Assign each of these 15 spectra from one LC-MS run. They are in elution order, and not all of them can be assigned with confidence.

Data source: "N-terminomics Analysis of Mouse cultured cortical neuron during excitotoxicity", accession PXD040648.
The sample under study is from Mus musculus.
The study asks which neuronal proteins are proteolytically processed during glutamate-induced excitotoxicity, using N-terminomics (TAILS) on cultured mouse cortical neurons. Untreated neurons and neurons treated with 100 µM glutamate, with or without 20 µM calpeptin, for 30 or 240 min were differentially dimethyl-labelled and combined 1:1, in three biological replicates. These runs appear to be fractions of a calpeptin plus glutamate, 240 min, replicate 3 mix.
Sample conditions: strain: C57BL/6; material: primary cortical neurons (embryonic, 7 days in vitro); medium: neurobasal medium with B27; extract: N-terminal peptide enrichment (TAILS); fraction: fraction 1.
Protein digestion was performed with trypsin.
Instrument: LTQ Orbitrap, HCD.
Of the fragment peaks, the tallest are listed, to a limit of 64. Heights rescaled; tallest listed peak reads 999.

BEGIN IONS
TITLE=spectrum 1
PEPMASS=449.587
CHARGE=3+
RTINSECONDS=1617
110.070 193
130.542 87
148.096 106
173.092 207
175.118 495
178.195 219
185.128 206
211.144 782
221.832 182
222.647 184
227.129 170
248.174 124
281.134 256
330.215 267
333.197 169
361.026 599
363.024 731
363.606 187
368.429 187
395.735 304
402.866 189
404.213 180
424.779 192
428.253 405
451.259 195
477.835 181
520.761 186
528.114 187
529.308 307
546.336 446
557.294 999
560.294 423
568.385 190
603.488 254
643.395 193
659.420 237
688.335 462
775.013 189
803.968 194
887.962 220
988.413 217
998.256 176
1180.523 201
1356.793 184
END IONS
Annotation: 175.118 = y1+, 546.336 = y4+, 659.420 = y5+, 330.215 = y5++, 395.735 = y6++, 560.294 = y9++, 428.253 = b4+, 557.294 = b5+, 688.335 = b6+, 529.308 = y4-NH3+, 211.144 = b2-NH3+
Match: AK(me2)AEEMLSK(me2)QR [90%]
Backbone bonds with an ion: 6 of 10

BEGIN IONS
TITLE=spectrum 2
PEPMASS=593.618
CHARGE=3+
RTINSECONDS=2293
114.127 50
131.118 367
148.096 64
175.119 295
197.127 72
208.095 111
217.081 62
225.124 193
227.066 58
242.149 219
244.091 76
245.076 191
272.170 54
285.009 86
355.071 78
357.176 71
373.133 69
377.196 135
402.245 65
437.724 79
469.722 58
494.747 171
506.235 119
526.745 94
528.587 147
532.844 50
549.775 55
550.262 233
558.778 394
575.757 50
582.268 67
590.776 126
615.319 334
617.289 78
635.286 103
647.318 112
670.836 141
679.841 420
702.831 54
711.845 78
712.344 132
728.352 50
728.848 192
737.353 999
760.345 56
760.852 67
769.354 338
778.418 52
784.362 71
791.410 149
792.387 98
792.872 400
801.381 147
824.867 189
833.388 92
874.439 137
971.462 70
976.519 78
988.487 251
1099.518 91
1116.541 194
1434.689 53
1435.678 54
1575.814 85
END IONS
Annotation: 175.119 = y1+, 377.196 = y3+, 506.235 = y4+, 635.286 = y5+, 791.410 = y6+, 469.722 = y7++, 526.745 = y8++, 590.776 = y9++, 647.318 = y10++, 711.845 = y11++, 769.354 = y12++, 833.388 = y13++, 242.149 = b2+, 357.176 = b3+, 874.439 = y7-CH4SO+, 437.724 = y7-CH4SO++, 988.487 = y8-CH4SO+, 494.747 = y8-CH4SO++, 1116.541 = y9-CH4SO+, 558.778 = y9-CH4SO++, 615.319 = y10-CH4SO++, 679.841 = y11-CH4SO++, 702.831 = y11-H2O++, 737.353 = y12-CH4SO++, 760.345 = y12-H2O++, 760.852 = y12-NH3++, 801.381 = y13-CH4SO++, 824.867 = y13-NH3++, 225.124 = b2-NH3+, 582.268 = b5-NH3+, 373.133 = int QDE, 712.344 = y11++ M+1
Match: LQDEIQNM(ox)K(me2)EEMAR [90%]
Backbone bonds with an ion: 12 of 13

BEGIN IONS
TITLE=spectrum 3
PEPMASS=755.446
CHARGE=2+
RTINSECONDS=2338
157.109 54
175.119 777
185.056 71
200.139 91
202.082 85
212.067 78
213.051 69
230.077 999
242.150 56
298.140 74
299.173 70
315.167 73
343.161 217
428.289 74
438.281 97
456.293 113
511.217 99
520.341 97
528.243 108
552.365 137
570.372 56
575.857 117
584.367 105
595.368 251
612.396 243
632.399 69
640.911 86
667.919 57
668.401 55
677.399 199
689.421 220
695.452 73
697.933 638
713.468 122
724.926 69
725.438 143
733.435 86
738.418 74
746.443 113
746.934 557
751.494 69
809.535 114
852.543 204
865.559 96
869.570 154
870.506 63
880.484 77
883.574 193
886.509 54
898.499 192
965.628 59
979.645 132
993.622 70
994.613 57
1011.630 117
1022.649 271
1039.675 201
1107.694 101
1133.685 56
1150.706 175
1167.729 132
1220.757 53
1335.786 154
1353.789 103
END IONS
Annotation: 175.119 = y1+, 612.396 = y5+, 869.570 = y7+, 1039.675 = y9+, 520.341 = y9++, 1167.729 = y10+, 584.367 = y10++, 640.911 = y11++, 697.933 = y12++, 230.077 = b2+, 343.161 = b3+, 528.243 = b5+, 898.499 = b8+, 1335.786 = b12+, 157.109 = y1-H2O+, 595.368 = y5-NH3+, 751.494 = y6-NH3+, 852.543 = y7-NH3+, 965.628 = y8-NH3+, 1022.649 = y9-NH3+, 1150.706 = y10-NH3+, 575.857 = y10-NH3++, 632.399 = y11-NH3++, 689.421 = y12-NH3++, 212.067 = b2-H2O+, 213.051 = b2-NH3+, 511.217 = b5-NH3+, 880.484 = b8-H2O+, 202.082 = a2+, 315.167 = a3+, 870.506 = a8+, 746.443 = parent-H2O++, 746.934 = parent-NH3++, 242.150 = int IQ, 299.173 = int IQG, 428.289 = int GITK(me2), 438.281 = int PAIR
Match: DNIQGITK(me2)PAIRR [90%]
Backbone bonds with an ion: 8 of 12

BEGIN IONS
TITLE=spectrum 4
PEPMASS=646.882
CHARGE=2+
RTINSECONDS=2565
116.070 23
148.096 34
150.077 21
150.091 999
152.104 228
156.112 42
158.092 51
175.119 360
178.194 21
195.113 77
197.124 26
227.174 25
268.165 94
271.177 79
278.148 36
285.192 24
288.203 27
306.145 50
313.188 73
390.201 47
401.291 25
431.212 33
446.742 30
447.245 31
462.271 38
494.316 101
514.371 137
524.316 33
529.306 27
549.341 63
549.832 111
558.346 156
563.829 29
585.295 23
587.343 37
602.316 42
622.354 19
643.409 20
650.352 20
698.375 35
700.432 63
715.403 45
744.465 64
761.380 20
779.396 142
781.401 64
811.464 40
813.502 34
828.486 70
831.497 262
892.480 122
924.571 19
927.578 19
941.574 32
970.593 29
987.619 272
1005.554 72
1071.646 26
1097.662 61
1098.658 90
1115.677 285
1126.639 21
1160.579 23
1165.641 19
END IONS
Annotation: 175.119 = y1+, 288.203 = y2+, 401.291 = y3+, 514.371 = y4+, 643.409 = y5+, 744.465 = y6+, 831.497 = y7+, 462.271 = b3+, 650.352 = b5+, 779.396 = b6+, 390.201 = b6++, 892.480 = b7+, 446.742 = b7++, 1005.554 = b8+, 158.092 = y1-NH3+, 271.177 = y2-NH3+, 761.380 = b6-H2O+, 622.354 = a5+, 431.212 = int STEL, 447.245 = b7++ M+1
Match: YQK(me3)STELLIR [50%] or other [50%]

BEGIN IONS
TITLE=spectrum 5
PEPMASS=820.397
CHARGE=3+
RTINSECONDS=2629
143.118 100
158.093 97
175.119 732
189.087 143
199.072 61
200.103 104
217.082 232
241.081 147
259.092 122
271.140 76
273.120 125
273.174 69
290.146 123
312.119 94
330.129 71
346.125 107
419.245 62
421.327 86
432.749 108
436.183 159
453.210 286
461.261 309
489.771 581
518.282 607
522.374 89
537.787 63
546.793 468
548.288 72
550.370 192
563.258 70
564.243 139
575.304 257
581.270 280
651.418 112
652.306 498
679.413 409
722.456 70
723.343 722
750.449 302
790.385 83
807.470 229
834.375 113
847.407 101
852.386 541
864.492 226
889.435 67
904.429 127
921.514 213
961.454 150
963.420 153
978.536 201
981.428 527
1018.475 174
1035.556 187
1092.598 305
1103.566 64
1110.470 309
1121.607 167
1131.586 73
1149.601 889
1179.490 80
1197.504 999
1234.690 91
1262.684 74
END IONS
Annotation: 175.119 = y1+, 290.146 = y2+, 453.210 = y3+, 581.270 = y4+, 652.306 = y5+, 723.343 = y6+, 852.386 = y7+, 981.428 = y8+, 1110.470 = y9+, 1197.504 = y10+, 421.327 = b3+, 550.370 = b4+, 679.413 = b5+, 750.449 = b6+, 807.470 = b7+, 864.492 = b8+, 432.749 = b8++, 921.514 = b9+, 461.261 = b9++, 978.536 = b10+, 489.771 = b10++, 1035.556 = b11+, 518.282 = b11++, 546.793 = b12++, 1149.601 = b13+, 575.304 = b13++, 1262.684 = b14+, 158.093 = y1-NH3+, 273.120 = y2-NH3+, 436.183 = y3-NH3+, 563.258 = y4-H2O+, 564.243 = y4-NH3+, 834.375 = y7-H2O+, 963.420 = y8-H2O+, 1179.490 = y10-H2O+, 537.787 = b12-H2O++, 1131.586 = b13-H2O+, 522.374 = a4+, 651.418 = a5+, 722.456 = a6+, 1121.607 = a13+, 1234.690 = a14+, 189.087 = int SE-CO, 199.072 = int SE-H2O, 200.103 = int AQ, 217.082 = int SE, 241.081 = int EE-H2O, 259.092 = int EE, 271.140 = int AAQ, 312.119 = int EEA-H2O, 330.129 = int EEA, 346.125 = int SEE, 419.245 = int EK(me2+4)E, 548.288 = int EK(me2+4)EE
Match: (me2+4)-VEK(me2+4)EEAGGGGGGGISEEEAAQYDR [90%]
Backbone bonds with an ion: 21 of 23

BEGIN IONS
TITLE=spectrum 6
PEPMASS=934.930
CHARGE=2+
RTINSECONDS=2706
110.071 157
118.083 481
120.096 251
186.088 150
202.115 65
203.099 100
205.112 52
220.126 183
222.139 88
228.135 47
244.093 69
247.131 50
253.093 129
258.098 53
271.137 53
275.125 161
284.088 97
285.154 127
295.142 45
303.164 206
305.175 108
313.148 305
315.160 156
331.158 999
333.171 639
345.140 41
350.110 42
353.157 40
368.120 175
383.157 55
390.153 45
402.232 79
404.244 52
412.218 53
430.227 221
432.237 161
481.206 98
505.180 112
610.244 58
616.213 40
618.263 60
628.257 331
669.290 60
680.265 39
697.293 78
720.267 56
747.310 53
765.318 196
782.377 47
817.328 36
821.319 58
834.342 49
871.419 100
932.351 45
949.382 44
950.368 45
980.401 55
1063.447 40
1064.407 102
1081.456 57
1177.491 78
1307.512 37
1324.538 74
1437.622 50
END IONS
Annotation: 628.257 = y5+, 765.318 = y6+, 980.401 = y8+, 1081.456 = y9+, 1324.538 = y11+, 1437.622 = y12+, 205.112 = b2+, 333.171 = b3+, 432.237 = b4+, 610.244 = y5-H2O+, 747.310 = y6-H2O+, 1063.447 = y9-H2O+, 1307.512 = y11-NH3+, 315.160 = b3-H2O+, 120.096 = a1+, 305.175 = a3+, 404.244 = a4+, 285.154 = int GQV, 345.140 = int NET, 353.157 = int SQH, 368.120 = int HDD, 390.153 = int HHD, 481.206 = int HDDL, 505.180 = int HHDD, 110.071 = Imm-H
Match: (me2+4)-DGQVINETSQHHDDLE [90%]
Backbone bonds with an ion: 8 of 15

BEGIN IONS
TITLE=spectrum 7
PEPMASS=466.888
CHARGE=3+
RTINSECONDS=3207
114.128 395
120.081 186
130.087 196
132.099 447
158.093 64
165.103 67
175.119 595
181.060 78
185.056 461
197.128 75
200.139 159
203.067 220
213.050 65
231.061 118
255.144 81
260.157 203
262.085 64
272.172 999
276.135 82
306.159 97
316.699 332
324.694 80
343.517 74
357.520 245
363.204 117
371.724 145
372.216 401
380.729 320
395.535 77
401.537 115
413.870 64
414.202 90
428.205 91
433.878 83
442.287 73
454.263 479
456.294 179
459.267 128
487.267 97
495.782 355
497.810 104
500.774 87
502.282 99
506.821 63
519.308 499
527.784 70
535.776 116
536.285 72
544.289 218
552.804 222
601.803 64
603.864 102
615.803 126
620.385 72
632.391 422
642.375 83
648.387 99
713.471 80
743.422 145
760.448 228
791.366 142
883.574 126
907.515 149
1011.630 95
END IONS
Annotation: 175.119 = y1+, 306.159 = y2+, 519.308 = y4+, 260.157 = y4++, 632.391 = y5+, 316.699 = y5++, 760.448 = y6+, 380.729 = y6++, 907.515 = y7+, 454.263 = y7++, 527.784 = y8++, 231.061 = b2+, 158.093 = y1-NH3+, 502.282 = y4-NH3+, 743.422 = y6-NH3+, 372.216 = y6-NH3++, 495.782 = y8-CH4SO++, 213.050 = b2-H2O+, 203.067 = a2+, 262.085 = int NM(ox), 276.135 = int FQ, 120.081 = Imm-F
Match: DDNM(ox)FQIGK(me2)MR [90%]
Backbone bonds with an ion: 8 of 10

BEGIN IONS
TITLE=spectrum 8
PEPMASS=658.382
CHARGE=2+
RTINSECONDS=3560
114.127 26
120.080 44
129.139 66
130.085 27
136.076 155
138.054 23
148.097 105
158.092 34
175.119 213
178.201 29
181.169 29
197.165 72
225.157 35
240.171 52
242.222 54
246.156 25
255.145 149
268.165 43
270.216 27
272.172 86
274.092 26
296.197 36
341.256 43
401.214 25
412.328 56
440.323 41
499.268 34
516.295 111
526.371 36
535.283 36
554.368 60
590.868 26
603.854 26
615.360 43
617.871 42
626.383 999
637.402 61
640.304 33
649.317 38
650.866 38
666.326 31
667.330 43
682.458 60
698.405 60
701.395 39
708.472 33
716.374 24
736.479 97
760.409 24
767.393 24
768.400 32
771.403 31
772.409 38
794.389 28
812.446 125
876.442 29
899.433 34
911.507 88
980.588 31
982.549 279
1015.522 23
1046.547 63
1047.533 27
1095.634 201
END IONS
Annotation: 175.119 = y1+, 272.172 = y2+, 516.295 = y4+, 615.360 = y5+, 876.442 = y7+, 1046.547 = y9+, 270.216 = b2+, 341.256 = b3+, 440.323 = b4+, 554.368 = b5+, 701.395 = b6+, 158.092 = y1-NH3+, 255.145 = y2-NH3+, 499.268 = y4-NH3+, 812.446 = y7-CH4SO+, 911.507 = y8-CH4SO+, 982.549 = y9-CH4SO+, 1095.634 = y10-CH4SO+, 637.402 = b6-CH4SO+, 980.588 = b9-CH4SO+, 129.139 = a1+, 242.222 = a2+, 412.328 = a4+, 526.371 = a5+, 626.383 = parent-CH4SO++, 120.080 = Imm-F
Match: (me2)-KLAVNM(ox)VPFPR [75%] or K(me2)LAVNM(ox)VPFPR [10%]

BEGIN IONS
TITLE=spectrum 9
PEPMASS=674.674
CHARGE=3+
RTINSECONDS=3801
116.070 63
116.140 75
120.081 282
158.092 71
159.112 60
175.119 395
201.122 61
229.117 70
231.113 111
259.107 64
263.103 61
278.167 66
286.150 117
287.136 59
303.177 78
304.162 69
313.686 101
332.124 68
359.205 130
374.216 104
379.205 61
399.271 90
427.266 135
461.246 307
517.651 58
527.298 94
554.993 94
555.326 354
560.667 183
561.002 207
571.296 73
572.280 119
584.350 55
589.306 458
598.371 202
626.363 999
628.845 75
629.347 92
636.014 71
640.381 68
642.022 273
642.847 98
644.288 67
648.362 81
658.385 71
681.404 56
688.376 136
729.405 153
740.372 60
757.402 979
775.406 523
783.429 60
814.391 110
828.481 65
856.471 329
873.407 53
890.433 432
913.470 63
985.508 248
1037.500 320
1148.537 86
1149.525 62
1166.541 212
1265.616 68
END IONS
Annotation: 175.119 = y1+, 303.177 = y2+, 374.216 = y3+, 461.246 = y4+, 589.306 = y5+, 688.376 = y6+, 775.406 = y7+, 890.433 = y8+, 1037.500 = y9+, 1166.541 = y10+, 1265.616 = y11+, 427.266 = b4+, 555.326 = b5+, 278.167 = b5++, 626.363 = b6+, 313.686 = b6++, 757.402 = b7+, 379.205 = b7++, 856.471 = b8+, 985.508 = b9+, 158.092 = y1-NH3+, 286.150 = y2-NH3+, 571.296 = y5-H2O+, 572.280 = y5-NH3+, 873.407 = y8-NH3+, 1148.537 = y10-H2O+, 1149.525 = y10-NH3+, 740.372 = b7-NH3+, 399.271 = a4+, 598.371 = a6+, 729.405 = a7+, 828.481 = a8+, 201.122 = int VE-CO, 229.117 = int VE, 263.103 = int FD, 287.136 = int QSA, 120.081 = Imm-F
Match: K(me2)NGVQAMVEFDSVQSAQR [80%] or (me2)-KNGVQAMVEFDSVQSAQR [5%] or other [15%]

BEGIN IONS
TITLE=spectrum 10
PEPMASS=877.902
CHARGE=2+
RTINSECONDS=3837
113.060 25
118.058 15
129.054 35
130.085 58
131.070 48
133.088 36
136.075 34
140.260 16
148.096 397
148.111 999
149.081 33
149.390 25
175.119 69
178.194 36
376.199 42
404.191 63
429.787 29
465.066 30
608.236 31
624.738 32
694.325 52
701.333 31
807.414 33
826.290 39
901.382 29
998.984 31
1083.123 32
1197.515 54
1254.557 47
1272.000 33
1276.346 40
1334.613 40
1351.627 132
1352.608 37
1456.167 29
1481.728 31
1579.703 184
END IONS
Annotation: 175.119 = y1+, 376.199 = y3+, 694.325 = y7+, 1254.557 = y13+, 1351.627 = y14+, 1579.703 = y17+, 404.191 = b4+, 148.111 = a1+
Match: (me2)-FGGNPGGFGNQGGFGNSR [40%] or other [60%]

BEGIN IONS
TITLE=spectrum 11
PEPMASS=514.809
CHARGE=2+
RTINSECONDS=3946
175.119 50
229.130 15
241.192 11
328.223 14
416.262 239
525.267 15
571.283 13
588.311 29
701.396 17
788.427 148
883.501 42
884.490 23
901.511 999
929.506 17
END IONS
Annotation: 175.119 = y1+, 416.262 = y4+, 588.311 = y6+, 701.396 = y7+, 788.427 = y8+, 901.511 = y9+, 241.192 = b2+, 328.223 = b3+, 229.130 = y2-NH3+, 571.283 = y6-NH3+, 883.501 = y9-H2O+, 884.490 = y9-NH3+
Match: (me2)-VLSIGDGIAR [90%]
Backbone bonds with an ion: 6 of 9

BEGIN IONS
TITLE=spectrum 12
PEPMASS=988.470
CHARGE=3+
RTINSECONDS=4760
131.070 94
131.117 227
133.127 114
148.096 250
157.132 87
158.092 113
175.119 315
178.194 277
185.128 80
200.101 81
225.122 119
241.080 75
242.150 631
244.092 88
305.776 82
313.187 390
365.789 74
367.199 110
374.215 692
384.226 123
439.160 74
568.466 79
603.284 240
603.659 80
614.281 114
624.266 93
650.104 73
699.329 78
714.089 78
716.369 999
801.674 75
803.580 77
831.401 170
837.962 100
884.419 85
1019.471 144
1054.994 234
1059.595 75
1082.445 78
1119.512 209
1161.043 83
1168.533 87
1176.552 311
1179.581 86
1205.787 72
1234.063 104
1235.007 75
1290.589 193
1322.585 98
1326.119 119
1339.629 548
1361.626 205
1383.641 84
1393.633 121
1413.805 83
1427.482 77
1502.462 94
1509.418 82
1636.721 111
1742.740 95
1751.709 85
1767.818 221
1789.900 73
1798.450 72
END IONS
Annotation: 175.119 = y1+, 374.215 = y4+, 603.284 = y7+, 716.369 = y8+, 831.401 = y9+, 1339.629 = y15+, 1767.818 = y19+, 1019.471 = y22++, 1054.994 = y23++, 1119.512 = y24++, 1176.552 = y25++, 1234.063 = y26++, 1290.589 = y27++, 1326.119 = y28++, 1361.626 = y29++, 242.150 = b2+, 313.187 = b3+, 384.226 = b4+, 158.092 = y1-NH3+, 1168.533 = y13-NH3+, 1322.585 = y15-NH3+, 225.122 = b2-NH3+, 367.199 = b4-NH3+, 1179.581 = b12-NH3+, 157.132 = int AL-CO, 185.128 = int AL, 200.101 = int QA, 244.092 = int NE
Match: LQAALDNEAGGRPAMEPGN(-nh3)GSLDLGGDAAGR [70%] or other [30%]

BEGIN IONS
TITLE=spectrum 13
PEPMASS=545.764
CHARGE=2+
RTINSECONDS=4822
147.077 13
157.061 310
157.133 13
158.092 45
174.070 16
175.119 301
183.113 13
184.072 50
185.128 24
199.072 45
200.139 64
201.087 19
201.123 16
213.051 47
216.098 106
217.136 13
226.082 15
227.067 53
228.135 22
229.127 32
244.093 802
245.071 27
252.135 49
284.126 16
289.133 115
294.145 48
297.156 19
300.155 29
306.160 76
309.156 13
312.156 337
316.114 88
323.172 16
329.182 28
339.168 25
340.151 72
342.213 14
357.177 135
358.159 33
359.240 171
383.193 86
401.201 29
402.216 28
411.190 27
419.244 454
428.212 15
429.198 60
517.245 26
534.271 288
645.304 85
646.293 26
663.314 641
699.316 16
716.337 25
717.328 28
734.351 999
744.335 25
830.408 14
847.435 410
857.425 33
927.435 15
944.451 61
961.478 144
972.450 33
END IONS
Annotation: nothing assigned
Match: none found

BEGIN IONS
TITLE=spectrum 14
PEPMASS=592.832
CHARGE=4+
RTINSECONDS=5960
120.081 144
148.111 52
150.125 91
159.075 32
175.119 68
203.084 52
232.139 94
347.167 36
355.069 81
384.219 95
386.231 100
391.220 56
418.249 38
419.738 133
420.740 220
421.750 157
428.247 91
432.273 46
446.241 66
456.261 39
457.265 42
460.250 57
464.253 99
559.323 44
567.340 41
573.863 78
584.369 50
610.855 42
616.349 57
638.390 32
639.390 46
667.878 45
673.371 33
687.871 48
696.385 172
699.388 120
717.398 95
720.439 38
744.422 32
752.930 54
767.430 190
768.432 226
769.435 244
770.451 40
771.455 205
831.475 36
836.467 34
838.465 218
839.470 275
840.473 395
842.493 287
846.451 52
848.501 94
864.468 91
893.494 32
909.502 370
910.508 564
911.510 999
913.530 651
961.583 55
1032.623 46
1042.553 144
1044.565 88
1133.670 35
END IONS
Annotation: 175.119 = y1+, 720.439 = y5+, 848.501 = y6+, 961.583 = y7+, 1032.623 = y8+, 1133.670 = y9+, 567.340 = y9++, 610.855 = y10++, 667.878 = y11++, 696.385 = y12++, 752.930 = y13++, 446.241 = b4+, 616.349 = b6+, 717.398 = b7+, 864.468 = b8+, 831.475 = y6-NH3+, 687.871 = y12-NH3++, 744.422 = y13-NH3++, 699.388 = b7-H2O+, 846.451 = b8-H2O+, 418.249 = a4+, 836.467 = a8+, 120.081 = Imm-F
Match: GLKM(ox)AVTFIGNSTAIQELFK(me2)R [80%] or other [20%]

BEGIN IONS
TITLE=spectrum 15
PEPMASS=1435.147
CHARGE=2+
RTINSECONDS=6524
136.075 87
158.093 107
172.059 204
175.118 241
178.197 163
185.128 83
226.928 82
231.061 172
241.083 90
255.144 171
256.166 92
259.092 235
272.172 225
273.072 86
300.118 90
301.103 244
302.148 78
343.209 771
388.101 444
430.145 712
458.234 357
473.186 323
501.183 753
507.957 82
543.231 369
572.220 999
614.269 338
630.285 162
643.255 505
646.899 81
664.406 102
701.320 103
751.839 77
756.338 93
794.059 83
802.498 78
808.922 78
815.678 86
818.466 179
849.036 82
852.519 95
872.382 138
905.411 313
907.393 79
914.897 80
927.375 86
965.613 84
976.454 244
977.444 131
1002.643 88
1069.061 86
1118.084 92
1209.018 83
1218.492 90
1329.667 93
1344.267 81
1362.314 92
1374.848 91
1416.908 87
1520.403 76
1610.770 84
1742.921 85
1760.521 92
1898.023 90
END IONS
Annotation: 175.118 = y1+, 272.172 = y2+, 343.209 = y3+, 458.234 = y4+, 630.285 = y6+, 701.320 = y7+, 905.411 = y9+, 976.454 = y10+, 158.093 = y1-NH3+, 255.144 = y2-NH3+, 256.166 = int IAA
Match: MDDDIAALVVDNGSGMC(cam)KAGFAGDDAPR selected as M+1 [80%] or MDDDIAALVVDN(deam)GSGMC(cam)KAGFAGDDAPR [5%]